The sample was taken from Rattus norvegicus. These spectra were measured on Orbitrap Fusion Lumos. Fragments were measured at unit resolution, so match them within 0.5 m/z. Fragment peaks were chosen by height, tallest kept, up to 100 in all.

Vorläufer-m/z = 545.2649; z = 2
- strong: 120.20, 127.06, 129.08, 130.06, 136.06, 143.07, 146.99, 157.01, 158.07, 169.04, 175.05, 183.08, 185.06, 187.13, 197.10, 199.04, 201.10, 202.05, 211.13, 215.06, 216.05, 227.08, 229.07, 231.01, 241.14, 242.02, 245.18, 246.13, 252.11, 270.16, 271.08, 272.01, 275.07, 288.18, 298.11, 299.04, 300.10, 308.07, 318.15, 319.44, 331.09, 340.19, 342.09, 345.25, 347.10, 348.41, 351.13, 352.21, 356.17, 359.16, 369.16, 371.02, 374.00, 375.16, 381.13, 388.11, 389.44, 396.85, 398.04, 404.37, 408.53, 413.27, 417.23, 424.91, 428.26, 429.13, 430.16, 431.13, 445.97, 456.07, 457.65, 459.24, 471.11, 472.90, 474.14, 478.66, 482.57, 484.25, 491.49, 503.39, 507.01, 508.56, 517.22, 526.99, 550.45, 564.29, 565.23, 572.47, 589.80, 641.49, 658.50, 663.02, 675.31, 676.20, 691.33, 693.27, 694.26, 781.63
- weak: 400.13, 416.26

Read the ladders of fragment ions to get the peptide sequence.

Since the precursor at m/z 545.2649 has charge 2+, its neutral mass is 1088.515 Da.

y ions: C-terminus first, starting mass water plus a proton (19.018):
y1 175.05: +156.03 = R
y2 288.18: +113.13 = L/I
y3 417.23: +129.05 = E
y4 564.29: +147.06 = F
y5 693.27: +128.98 = E
From the final y ion to the whole peptide (MH+): 396.25 = a gap (residues unknown)

With a proton (1.007) as the starting point, the b ladder from the N-terminus reads:
b ion 183.08: +182.07 = a gap (residues unknown)
b ion 298.11: +115.03 = D

Given the precursor mass, the b ion at 298.11 and the y ion at 693.27 break bonds that are 99.15 apart: V

Reading, N- to C-terminus: <182.07>DVEFELR (unresolved stretches are given as masses). L stands for leucine or isoleucine, which have the same mass.

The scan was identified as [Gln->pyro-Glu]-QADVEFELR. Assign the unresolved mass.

182.07 = [Gln->pyro-Glu]-QA (calculated 182.069)
Calculated mass 1088.514 Da; observed 1088.515 Da.

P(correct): 0.99
Ion assignments:
m/z 175.05: y1
m/z 183.08: b2
m/z 270.16: y2-H2O or a3
m/z 288.18: y2
m/z 298.11: b3
m/z 369.16: a4
m/z 417.23: y3
m/z 564.29: y4
m/z 565.23: y4 isotope
m/z 693.27: y5
m/z 694.26: y5 isotope